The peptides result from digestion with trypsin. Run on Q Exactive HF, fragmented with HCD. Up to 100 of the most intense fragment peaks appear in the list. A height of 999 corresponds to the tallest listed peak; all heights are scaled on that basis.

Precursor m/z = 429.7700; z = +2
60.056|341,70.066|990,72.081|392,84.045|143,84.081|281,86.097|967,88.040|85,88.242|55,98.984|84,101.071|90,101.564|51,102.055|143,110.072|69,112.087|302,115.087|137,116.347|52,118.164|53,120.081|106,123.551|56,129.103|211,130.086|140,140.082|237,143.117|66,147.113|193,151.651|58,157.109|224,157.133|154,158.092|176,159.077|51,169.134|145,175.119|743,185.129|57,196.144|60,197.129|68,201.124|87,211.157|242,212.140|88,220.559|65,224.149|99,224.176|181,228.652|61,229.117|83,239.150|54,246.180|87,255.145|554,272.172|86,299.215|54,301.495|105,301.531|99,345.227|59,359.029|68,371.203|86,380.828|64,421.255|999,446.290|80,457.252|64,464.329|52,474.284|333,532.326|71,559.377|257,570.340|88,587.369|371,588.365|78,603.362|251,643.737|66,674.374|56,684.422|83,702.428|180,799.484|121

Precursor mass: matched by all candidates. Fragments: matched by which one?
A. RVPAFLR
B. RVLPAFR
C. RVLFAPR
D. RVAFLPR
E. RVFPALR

D.

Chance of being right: 99%
Peak assignments: 70.066 is imm. P; 72.081 is imm. V; 86.097 is imm. L/I; 112.087 is imm. R-17; 120.081 is imm. F; 157.109 is y1-18; 158.092 is y1-17; 175.119 is y1; 239.150 is b2-17; 255.145 is y2-17; 272.172 is y2; 421.255 is p-17^2+; 446.290 is a4; 457.252 is b4-17; 474.284 is b4; 532.326 is y4; 559.377 is a5; 570.340 is b5-17; 587.369 is b5; 603.362 is y5; 684.422 is b6; 702.428 is y6